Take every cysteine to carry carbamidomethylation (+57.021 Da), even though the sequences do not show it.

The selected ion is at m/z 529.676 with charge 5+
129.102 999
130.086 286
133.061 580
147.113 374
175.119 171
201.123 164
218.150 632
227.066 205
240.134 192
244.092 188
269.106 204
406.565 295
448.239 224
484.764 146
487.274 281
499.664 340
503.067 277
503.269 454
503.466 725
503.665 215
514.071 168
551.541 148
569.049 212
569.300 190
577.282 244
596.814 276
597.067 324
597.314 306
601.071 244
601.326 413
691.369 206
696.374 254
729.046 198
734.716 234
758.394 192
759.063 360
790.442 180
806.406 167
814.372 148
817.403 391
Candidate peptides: {"DQKADQDRLDLEERKKVETEAK": "90%"}
PTMs: none
Elemental formula: C109H186N34O42
Calculated monoisotopic mass: 2643.3464 Da
Protein match: Structural maintenance of chromosomes protein 1A (SMC1A, Q14683)
Residues: 399-420
Taxon: Homo sapiens
Precursor neutral mass: 2643.344 Da
Stretches of unproven order: D1-Q2, Q6-D10, L11-E12, E13-V17, T19-E20
Interpreted peaks: {"y1-18": 129.102, "y1-17": 130.086, "y1": 147.113, "y2-17": 201.123, "y2": 218.150, "b2-17": 227.066, "b2": 244.092, "y10(3+)": 406.565, "y4": 448.239, "y12(3+)": 487.274, "y5": 577.282, "y17(3+)": 696.374, "y18(3+)": 734.716, "y19(3+)": 758.394}

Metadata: The sample is from Homo sapiens. Proteolysis: trypsin. The fragmentation method was HCD.